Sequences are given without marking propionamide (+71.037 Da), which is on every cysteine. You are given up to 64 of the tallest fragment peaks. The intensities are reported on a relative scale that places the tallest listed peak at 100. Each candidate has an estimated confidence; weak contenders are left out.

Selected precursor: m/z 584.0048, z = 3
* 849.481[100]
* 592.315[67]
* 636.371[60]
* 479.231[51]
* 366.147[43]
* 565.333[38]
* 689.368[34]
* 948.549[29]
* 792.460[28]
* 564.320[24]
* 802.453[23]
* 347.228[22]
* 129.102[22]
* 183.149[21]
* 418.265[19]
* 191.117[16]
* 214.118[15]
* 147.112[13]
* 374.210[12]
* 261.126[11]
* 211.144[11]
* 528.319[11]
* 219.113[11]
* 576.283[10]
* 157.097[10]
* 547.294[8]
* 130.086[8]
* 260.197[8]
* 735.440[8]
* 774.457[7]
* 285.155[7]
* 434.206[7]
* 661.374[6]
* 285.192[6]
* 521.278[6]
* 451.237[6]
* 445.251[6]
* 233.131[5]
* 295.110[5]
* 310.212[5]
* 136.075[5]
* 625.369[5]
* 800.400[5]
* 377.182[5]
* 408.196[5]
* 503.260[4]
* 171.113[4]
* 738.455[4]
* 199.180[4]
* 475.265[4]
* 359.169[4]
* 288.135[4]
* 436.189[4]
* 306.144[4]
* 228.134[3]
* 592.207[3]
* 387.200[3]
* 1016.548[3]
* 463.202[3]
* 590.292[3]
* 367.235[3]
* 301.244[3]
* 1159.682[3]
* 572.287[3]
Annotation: 129.102 is y1-H2O, 130.086 is y1-NH3, 147.112 is y1, 157.097 is int VG, 171.113 is int VA, 183.149 is int LP-CO, 191.117 is a2, 211.144 is int LP, 214.118 is int VGG, 219.113 is b2, 228.134 is int GVA, 233.131 is int M[+15.9949]L-CO, 260.197 is y2, 261.126 is int M[+15.9949]L, 285.155 is int GGVA, 288.135 is int FAS-H2O, 295.110 is int FM[+15.9949], 306.144 is int FAS, 310.212 is int PIV, 347.228 is y3, 366.147 is b3, 367.235 is int PIVG, 374.210 is int M[+15.9949]LL, 377.182 is int AFAS, 408.196 is int FM[+15.9949]L, 418.265 is y4, 451.237 is a4, 479.231 is b4, 521.278 is int FM[+15.9949]LL, 528.319 is b5-CH4SO, 564.320 is a5, 565.333 is y5, 592.315 is b5, 625.369 is b6-CH4SO, 636.371 is y6, 661.374 is a6, 689.368 is b6, 735.440 is y7, 738.455 is b7-CH4SO, 774.457 is y8-H2O, 792.460 is y8, 802.453 is b7, 849.481 is y9, 948.549 is y10
Assignment: AFM[+15.9949]LLPIVGGVAFASLK
Chance of being right: 99%
Formula: C84H136N18O20S
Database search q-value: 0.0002
Order not fixed by the main ion series: A1-F2

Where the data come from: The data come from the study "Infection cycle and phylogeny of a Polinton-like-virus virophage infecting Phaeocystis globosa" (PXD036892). The study isolates and characterises a virophage (PgVV-14T) that co-infects the alga Phaeocystis globosa together with the giant virus PgV-14T. Proteomics was done on purified viral particles, a virophage-only lysate, and infected versus control cells at early, middle and late infection (4, 6 and 8 h). Conditions of this sample: method: Q Exactive HF. Digest: trypsin. The experiment used HCD for fragmentation.